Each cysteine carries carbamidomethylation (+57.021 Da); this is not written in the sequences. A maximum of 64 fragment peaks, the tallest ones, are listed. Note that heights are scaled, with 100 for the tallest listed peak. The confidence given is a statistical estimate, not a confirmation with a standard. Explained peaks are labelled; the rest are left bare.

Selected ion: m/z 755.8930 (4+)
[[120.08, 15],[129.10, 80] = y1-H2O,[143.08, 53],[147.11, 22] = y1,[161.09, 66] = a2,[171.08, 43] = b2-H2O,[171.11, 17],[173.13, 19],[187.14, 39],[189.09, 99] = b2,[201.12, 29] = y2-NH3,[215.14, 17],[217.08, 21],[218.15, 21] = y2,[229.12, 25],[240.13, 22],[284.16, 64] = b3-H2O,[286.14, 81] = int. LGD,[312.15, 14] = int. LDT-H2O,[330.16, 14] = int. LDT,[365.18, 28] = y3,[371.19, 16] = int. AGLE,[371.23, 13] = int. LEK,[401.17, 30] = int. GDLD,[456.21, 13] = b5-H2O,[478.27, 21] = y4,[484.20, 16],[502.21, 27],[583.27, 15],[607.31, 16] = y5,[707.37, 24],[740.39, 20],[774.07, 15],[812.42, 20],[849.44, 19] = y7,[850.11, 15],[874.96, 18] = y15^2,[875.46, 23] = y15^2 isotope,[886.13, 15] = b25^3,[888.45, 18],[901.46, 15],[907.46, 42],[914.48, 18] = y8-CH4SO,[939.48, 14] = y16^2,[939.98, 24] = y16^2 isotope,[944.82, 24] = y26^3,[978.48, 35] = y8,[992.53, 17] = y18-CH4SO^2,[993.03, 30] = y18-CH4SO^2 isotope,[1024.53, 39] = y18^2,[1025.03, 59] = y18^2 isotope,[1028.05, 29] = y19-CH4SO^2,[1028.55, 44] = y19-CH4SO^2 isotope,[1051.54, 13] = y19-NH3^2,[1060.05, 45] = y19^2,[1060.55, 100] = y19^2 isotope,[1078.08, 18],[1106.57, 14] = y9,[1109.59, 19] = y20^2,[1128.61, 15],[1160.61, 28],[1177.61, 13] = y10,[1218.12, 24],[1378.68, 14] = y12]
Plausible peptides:
  STLGDLDTVAGLEKELSNAKEELELM(+15.99)AK (99%)
PTMs: oxidation on M26 | Monoisotopic mass: 3019.5271 Da | Precursor error: +5.2 ppm | Organism: Homo sapiens | Neutral mass: 3019.543 Da

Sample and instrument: The sample was taken from Homo sapiens. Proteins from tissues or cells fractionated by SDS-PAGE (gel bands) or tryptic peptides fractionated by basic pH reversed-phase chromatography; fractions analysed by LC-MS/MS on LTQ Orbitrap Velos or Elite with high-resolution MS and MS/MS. Sample conditions: clinical group: histologically normal; time: fetal; material: testis; extract: basic reversed-phase peptide fractionation; method: basic reversed-phase fractionation, LTQ Orbitrap Elite; fraction: 09. Proteolysis: trypsin. The data were collected using HCD fragmentation.